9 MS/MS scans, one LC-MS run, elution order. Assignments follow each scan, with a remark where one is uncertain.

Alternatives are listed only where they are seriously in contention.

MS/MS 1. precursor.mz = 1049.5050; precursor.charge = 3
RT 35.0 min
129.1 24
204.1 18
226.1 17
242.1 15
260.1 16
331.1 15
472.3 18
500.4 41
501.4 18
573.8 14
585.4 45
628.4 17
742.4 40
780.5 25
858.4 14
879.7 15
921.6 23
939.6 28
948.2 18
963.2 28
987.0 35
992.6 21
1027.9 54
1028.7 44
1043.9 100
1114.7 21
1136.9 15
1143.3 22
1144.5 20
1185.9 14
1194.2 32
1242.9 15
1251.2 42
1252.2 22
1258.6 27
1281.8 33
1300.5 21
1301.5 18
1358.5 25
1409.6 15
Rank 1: STAATDVNGFKPSGSENPKNN[Deamidated]GNSADLPLSR - low; STAATDVNGFKPSGSENPKNNGN[Deamidated]SADLPLSR - very low; STAATDVNGFKPSGSENPKN[Deamidated]NGNSADLPLSR - very low
Localization is not certain.
Peak labels for the first candidate:
- b3-H2O, 242.1
- b3, 260.1
- b4, 331.1
- y4, 472.3
- y5, 585.4
- b7-H2O, 628.4
- y14++ or b8-H2O, 742.4
- y8, 858.4
- y27+++, 939.6
- y28+++, 963.2
- y29+++, 987.0
- y20++, 1027.9
- precursor-H2O+++, 1043.9
- y23++, 1194.2
- y24++, 1251.2
- y12, 1258.6
- b26++, 1281.8
- y25++, 1300.5
- y26++, 1358.5

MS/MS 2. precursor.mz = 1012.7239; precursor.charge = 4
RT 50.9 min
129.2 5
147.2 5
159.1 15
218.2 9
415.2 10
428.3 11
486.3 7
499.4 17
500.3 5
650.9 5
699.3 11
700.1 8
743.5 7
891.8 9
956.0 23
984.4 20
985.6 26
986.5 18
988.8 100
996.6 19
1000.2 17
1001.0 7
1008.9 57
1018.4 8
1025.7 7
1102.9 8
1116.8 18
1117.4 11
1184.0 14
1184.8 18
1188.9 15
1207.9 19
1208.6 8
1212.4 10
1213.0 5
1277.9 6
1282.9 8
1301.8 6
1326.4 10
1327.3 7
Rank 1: DLWASKSDNEETLGRPAQPPNAGESPHS[Phospho]PGVEDAPIAK - moderate; DLWASKSDNEETLGRPAQPPNAGES[Phospho]PHSPGVEDAPIAK - very low; DLWASKS[Phospho]DNEETLGRPAQPPNAGESPHSPGVEDAPIAK - very low
Localization is not certain.
Peak labels for the first candidate:
- y1-H2O, 129.2
- y1, 147.2
- Imm-W, 159.1
- y2, 218.2
- b3, 415.2
- y4, 428.3
- b4, 486.3
- y5, 499.4
- y5 13C, 500.3
- y13++ or b19+++, 699.3
- y7, 743.5
- b28-H3PO4+++, 985.6
- y10, 996.6
- b18++, 1000.2
- y20++, 1025.7
- b31+++, 1102.9
- y32+++ or y22-NH3++, 1116.8
- b33+++, 1184.0
- b34+++, 1207.9
- b36+++, 1277.9
- b24++, 1282.9
- b25++, 1326.4

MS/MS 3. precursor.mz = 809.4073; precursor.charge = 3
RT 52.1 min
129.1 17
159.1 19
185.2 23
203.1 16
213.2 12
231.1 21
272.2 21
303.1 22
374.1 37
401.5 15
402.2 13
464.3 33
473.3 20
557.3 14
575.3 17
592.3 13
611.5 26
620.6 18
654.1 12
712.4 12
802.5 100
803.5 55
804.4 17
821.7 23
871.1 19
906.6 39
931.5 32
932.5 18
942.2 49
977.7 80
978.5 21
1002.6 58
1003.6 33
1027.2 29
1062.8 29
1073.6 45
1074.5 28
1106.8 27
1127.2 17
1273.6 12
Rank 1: TENGLKQM[Oxidation]SFSLAAEPIQGPYK selected as M+1 - high
PTMs: oxidation on M8 | Elemental formula: C107H169N27O35S | Cleavages seen: 10 of 21
Peak labels:
- y1-H2O, 129.1
- a2, 203.1
- b2-H2O, 213.2
- b2, 231.1
- b4, 402.2
- y4, 464.3
- y5-NH3, 575.3
- y5, 592.3
- b11-H2O++, 611.5
- b11++, 620.6
- b13++, 712.4
- y7, 802.5
- y7 13C, 803.5
- y8, 931.5
- y8 13C, 932.5
- y9, 1002.6
- y9 13C, 1003.6
- y10, 1073.6
- y10 13C, 1074.5
- y12, 1273.6

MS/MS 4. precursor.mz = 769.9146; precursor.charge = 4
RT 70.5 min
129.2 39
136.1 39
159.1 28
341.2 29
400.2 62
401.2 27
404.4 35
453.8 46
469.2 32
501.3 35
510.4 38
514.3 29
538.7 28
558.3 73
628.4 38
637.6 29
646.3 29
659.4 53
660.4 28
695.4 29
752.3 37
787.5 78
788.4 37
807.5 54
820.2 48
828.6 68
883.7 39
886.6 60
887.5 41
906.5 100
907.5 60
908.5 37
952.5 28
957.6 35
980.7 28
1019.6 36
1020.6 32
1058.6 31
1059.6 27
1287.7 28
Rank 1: SPGVQPQLVLGGSAQPASLGTATAVQTGTPQR selected as M+2 - high
PTMs: none | Elemental formula: C131H220N40O45 | Cleavages seen: 15 of 31
Peak labels:
- b4, 341.2
- y3, 400.2
- b5, 469.2
- y4, 501.3
- y5, 558.3
- y6, 659.4
- y6 13C, 660.4
- y7, 787.5
- y7 13C, 788.4
- b8, 807.5
- y17++, 828.6
- y8, 886.6
- y8 13C, 887.5
- b9, 906.5
- b9 13C, 907.5
- y9, 957.6
- b10, 1019.6
- y10, 1058.6
- y13, 1287.7

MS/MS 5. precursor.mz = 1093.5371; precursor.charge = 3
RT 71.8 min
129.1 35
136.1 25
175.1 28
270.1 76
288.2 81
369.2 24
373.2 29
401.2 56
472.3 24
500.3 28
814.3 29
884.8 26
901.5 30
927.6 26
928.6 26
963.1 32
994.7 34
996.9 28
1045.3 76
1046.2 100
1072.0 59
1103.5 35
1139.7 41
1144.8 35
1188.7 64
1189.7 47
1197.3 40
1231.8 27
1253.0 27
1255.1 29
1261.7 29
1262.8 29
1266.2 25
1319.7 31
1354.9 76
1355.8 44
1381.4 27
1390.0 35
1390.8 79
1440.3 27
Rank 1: SSIIVAADESTISW[Dioxidation]GPSPTFGELGYGDHKPK - very low
Peak labels:
- y1-H2O, 129.1
- Imm-Y, 136.1
- b2, 175.1
- b3-H2O, 270.1
- b3, 288.2
- a4, 373.2
- b4, 401.2
- a5, 472.3
- b5, 500.3
- y8, 901.5
- y26+++, 927.6
- b30+++, 1045.3
- y19++, 1046.2
- y20++, 1103.5
- y22++, 1197.3
- y23-H2O++ or y23-NH3++, 1253.0
- y23++, 1261.7
- y25++, 1354.9
- y26-H2O++, 1381.4
- y26++, 1390.0

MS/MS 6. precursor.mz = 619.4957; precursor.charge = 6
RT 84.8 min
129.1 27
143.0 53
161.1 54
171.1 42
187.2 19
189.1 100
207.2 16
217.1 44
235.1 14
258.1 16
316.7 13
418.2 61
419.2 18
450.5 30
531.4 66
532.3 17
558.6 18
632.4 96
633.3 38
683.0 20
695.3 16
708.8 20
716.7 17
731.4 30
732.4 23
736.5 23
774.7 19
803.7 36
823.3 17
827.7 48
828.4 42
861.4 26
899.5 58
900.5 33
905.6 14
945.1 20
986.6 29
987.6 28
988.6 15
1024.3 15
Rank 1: STSESFIQHIVSLVHHVKEQYFKSPAVTLNER selected as M+1 - high
PTMs: none | Elemental formula: C167H260N46O50 | Cleavages seen: 11 of 31
Peak labels:
- a2, 161.1
- b2-H2O, 171.1
- b2, 189.1
- b3-H2O, 258.1
- y5++, 316.7
- y3, 418.2
- y3 13C, 419.2
- y8++, 450.5
- y4, 531.4
- y4 13C, 532.3
- y5, 632.4
- y5 13C, 633.3
- y17+++, 683.0
- y6, 731.4
- y21+++, 828.4
- y22+++, 861.4
- y8, 899.5
- y8 13C, 900.5
- y15++, 905.6
- y9, 986.6

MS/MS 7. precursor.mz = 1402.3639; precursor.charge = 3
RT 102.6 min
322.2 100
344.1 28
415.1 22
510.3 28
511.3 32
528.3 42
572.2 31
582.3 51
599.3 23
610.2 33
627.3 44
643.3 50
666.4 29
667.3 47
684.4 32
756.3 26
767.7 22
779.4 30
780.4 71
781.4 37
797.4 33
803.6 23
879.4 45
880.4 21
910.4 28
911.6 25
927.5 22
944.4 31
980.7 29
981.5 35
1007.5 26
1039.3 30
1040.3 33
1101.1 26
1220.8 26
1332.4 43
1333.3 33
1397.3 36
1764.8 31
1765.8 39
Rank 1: LAGGNDVGIFVAGIQEGTSAEQEGLQEGDQILKVNTQDFR selected as M+1 - very low; LAGGNDVGIFVAGIQEGTSAEQEGLQEGDQ[Deamidated]ILKVNTQDFR - very low; LAGGNDVGIFVAGIQEGTSAEQEGLQ[Deamidated]EGDQILKVNTQDFR - very low; LAGGNDVGIFVAGIQEGTSAEQ[Deamidated]EGLQEGDQILKVNTQDFR - very low
Peak labels for the first candidate:
- y2, 322.2
- b6-H2O, 510.3
- b6-NH3, 511.3
- b6, 528.3
- a7, 599.3
- b7, 627.3
- y5, 666.4
- b8-NH3, 667.3
- b8, 684.4
- y13++, 767.7
- b9-H2O, 779.4
- y6, 780.4
- y6 13C, 781.4
- b9, 797.4
- y7, 879.4
- y7 13C, 880.4
- b10-NH3, 927.5
- b10, 944.4
- y8, 1007.5
- y24++, 1332.4

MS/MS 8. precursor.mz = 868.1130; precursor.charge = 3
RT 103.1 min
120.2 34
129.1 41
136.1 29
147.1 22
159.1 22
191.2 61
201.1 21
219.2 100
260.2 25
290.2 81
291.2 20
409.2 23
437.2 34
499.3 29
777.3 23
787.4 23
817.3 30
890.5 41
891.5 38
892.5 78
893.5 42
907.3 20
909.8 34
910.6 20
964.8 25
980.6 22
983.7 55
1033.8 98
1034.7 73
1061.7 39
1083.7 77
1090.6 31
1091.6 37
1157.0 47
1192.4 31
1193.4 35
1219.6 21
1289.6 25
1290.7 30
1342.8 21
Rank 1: AFAFVTFADDKVAQ[Deamidated]SLCGEDLIIK - high
PTMs: deamidation on Q14 | Elemental formula: C119H184N26O37S | Error: +5.2 ppm | Cleavages seen: 14 of 23
Peak labels:
- Imm-F, 120.2
- y1-H2O, 129.1
- y1, 147.1
- a2, 191.2
- b2-H2O, 201.1
- b2, 219.2
- y2, 260.2
- b3, 290.2
- a4, 409.2
- b4, 437.2
- y7, 787.4
- y15++, 817.3
- y8, 890.5
- y17++, 909.8
- y18++, 983.7
- y19++, 1033.8
- y20++, 1083.7
- y10, 1090.6
- y21++, 1157.0
- y22++, 1192.4
- y11, 1219.6
- y12, 1290.7

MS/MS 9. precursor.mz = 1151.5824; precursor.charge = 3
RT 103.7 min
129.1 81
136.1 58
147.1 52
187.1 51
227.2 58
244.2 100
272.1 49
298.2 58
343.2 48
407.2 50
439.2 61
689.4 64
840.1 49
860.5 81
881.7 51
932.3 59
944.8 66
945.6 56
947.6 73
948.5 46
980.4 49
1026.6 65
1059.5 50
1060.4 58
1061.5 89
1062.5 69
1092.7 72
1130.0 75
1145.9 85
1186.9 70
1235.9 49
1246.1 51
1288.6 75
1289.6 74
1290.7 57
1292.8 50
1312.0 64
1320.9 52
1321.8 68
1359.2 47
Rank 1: AAETDPGMVHLALGSDLTTLGLNLNSPENLYPK selected as M+1 - very low; AAETDPGMVHLALGSDLTTLGLNLN[Deamidated]SPENLYPK - very low; AAETDPGMVHLALGSDLTTLGLN[Deamidated]LNSPENLYPK - very low
Peak labels for the first candidate:
- y1-H2O, 129.1
- Imm-Y, 136.1
- y1, 147.1
- y2, 244.2
- b3, 272.1
- y3, 407.2
- b17++, 840.1
- y7, 860.5
- y8, 947.6
- y8 13C, 948.5
- y9, 1061.5
- y9 13C, 1062.5
- y21++, 1130.0
- y11, 1288.6
- y11 13C, 1289.6

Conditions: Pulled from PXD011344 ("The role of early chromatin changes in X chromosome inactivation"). Sample from Mus musculus. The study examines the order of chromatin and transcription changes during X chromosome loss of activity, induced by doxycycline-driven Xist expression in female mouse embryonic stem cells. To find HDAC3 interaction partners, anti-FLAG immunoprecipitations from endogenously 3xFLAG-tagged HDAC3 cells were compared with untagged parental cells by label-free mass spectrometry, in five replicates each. Enzyme used for proteolysis: trypsin. Precursors were fragmented using HCD; instrument: Orbitrap Fusion. Fragments were measured at unit resolution, so match them within 0.5 m/z.